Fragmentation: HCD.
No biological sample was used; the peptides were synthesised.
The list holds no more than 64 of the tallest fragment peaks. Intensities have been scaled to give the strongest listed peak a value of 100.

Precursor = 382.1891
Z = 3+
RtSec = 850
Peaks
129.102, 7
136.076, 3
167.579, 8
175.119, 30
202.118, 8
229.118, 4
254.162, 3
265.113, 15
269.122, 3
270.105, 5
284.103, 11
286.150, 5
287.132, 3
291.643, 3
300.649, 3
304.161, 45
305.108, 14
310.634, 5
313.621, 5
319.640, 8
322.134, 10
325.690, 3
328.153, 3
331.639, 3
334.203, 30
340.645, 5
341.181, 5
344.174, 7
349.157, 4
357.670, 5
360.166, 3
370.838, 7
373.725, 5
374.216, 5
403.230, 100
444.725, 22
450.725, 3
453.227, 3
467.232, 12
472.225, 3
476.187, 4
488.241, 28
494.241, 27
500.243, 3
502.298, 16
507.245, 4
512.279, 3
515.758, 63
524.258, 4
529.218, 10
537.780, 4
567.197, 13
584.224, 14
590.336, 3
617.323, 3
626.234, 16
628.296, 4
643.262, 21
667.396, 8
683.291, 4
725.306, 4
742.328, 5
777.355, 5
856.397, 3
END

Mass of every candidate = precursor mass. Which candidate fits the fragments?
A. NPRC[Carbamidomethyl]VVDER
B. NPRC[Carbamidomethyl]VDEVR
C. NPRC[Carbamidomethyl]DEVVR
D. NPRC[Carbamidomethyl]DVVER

D fits best. b and y ions with a match: 6 for A, 8 for B, 8 for C and 12 for D.

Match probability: 99%
Ion assignments:
175.119,y1
202.118,y3²⁺
229.118,int. VE
254.162,int. PR
286.150,y2-H2O
287.132,y2-NH3
304.161,y2
313.621,b5-NH3²⁺
322.134,b5²⁺
344.174,y8³⁺
403.230,y3
467.232,y7²⁺
502.298,y4
507.245,y8-NH3²⁺
515.758,y8²⁺
529.218,int. PRC[Carbamidomethyl]D
617.323,y5
626.234,b5-NH3
643.262,b5
725.306,b6-NH3
742.328,b6
777.355,y6